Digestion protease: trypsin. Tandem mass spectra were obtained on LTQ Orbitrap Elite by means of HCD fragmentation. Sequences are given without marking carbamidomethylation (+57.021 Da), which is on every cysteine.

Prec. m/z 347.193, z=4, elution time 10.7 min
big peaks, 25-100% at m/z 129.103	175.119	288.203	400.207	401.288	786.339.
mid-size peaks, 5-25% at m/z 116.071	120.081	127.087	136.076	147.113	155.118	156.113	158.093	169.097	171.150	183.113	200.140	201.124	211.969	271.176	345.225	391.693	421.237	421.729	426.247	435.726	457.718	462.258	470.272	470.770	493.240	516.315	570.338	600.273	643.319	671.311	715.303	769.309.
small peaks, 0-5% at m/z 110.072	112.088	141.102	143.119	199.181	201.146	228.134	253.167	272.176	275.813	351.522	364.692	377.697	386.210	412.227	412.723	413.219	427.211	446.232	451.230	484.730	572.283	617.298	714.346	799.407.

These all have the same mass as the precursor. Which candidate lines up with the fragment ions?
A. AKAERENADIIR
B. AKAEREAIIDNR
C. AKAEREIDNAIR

A
A count of matched b and y ions gives 11 for A, 3 for B and 4 for C.

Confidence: very high
Fragment annotation: y_1 175.119; y_2 288.203; y_3 401.288; y_3++ 201.146; y_4 516.315; b_2 200.140; b_3 271.176; b_7 799.407; b_7++ 400.207; b_8++ 435.726; b_9++ 493.240; y_1-NH3 158.093; b_2-NH3 183.113; b_3-H2O 253.167; b_3-H2O++ 127.087; b_7-NH3++ 391.693; b_8-NH3++ 427.211; b_9-NH3++ 484.730; immonium R-NH3 112.088